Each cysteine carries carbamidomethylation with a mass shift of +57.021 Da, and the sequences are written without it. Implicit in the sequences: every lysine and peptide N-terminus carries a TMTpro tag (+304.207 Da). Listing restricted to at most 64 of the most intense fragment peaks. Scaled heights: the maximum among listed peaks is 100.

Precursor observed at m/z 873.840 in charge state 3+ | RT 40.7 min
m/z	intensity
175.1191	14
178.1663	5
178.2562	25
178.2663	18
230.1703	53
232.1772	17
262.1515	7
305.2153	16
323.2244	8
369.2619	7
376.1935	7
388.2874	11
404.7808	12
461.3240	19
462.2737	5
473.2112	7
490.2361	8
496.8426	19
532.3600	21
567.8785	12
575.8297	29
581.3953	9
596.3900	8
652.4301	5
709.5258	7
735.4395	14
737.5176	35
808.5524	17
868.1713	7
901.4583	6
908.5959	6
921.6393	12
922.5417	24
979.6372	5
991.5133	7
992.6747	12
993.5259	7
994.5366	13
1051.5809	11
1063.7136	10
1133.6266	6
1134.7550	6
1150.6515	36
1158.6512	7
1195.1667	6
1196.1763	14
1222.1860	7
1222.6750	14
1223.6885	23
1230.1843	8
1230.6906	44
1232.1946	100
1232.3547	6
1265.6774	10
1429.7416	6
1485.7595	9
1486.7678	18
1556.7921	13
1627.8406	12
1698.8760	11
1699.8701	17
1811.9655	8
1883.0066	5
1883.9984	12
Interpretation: KALAAAGYDVEKNNSR, probability 0.99
PTMs: only the fixed ones | Elemental formula: C96[13C]21H194N26[15N]6O34 | Calculated monoisotopic mass: 2618.4962 Da | Matched intensity: 50% | Backbone bonds with an ion: 15 of 15 | Measured neutral mass: 2618.498 Da | Residues whose order the peaks leave open: none
Explained peaks: y1 (175.1191), y2 (262.1515), whole tag (305.2153), b1++ (369.2619), y3 (376.1935), b2++ (404.7808), b3++ (461.3240), y4-NH3 (473.2112), y4 (490.2361), b4++ (496.8426), b5++ (532.3600), b6++ (567.8785), y7++ (575.8297), b7++ (596.3900), a1 (709.5258), b9++ (735.4395), b1 (737.5176), b2 (808.5524), prec-NH3+++ (868.1713), b3 (921.6393), y5 (922.5417), b4 (992.6747), y6 (1051.5809), b5 (1063.7136), y7-NH3 (1133.6266), b6 (1134.7550), y7 (1150.6515), y8 (1265.6774), y10 (1485.7595), y11 (1556.7921), y12 (1627.8406), y13 (1698.8760), y13 13C (1699.8701), y14 (1811.9655), y15 (1883.0066)

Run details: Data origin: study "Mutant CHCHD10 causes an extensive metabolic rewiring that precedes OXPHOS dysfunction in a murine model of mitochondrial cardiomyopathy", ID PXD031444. The biological source of the sample is Mus musculus. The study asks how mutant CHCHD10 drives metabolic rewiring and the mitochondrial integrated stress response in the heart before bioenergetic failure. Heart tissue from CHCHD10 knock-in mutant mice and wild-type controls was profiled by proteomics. Sample details: material: heart. Digestion: trypsin. The measurements used Orbitrap Fusion Lumos as the mass spectrometer and HCD for fragmentation.